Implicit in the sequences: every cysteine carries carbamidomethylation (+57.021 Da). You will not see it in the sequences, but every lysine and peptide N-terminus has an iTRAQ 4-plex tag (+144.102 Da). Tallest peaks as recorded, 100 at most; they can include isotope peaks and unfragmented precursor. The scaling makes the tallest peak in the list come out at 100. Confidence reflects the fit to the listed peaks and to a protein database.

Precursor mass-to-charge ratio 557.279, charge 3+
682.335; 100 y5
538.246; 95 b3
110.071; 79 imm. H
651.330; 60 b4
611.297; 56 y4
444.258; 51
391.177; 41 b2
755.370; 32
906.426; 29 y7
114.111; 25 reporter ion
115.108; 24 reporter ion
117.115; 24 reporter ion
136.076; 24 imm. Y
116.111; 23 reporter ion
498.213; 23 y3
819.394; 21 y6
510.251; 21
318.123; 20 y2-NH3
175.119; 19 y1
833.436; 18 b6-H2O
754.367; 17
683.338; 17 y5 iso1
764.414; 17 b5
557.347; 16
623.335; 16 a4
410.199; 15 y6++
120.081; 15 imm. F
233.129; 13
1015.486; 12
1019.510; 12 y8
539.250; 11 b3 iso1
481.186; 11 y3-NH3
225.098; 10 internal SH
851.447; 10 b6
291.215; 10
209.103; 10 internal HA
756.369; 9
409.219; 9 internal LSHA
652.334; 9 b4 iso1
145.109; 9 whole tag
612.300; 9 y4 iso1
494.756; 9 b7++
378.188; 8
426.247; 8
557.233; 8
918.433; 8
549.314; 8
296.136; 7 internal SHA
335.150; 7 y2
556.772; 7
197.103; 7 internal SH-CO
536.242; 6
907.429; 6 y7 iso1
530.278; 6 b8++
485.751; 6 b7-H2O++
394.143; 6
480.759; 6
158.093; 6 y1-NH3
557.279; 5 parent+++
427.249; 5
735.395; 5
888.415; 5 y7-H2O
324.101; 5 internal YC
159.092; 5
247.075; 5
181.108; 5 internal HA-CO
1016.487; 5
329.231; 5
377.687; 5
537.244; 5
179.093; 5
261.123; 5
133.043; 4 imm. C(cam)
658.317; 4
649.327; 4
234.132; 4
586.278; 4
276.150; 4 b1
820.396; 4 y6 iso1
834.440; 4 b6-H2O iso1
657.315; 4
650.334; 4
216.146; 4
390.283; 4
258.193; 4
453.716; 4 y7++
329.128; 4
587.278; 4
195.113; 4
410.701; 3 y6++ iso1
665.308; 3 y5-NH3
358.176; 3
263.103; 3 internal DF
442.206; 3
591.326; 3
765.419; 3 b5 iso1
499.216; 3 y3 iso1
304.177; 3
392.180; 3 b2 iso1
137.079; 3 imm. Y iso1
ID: MDFILSHALYCR
Confidence: confident
Monoisotopic mass: 1668.8238 Da; Intensity explained: 73%; Bond coverage: 11 of 11; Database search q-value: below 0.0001; Neutral mass: 1668.815 Da

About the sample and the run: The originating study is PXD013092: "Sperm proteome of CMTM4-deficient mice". The sample was taken from Mus musculus. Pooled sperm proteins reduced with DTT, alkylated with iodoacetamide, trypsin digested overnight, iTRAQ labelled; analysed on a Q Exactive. Recorded for this sample: material: sperm; itraq mix: Cmtm4 knockout and wild type. The digest was prepared with trypsin. Measurements were performed with Q Exactive as the instrument.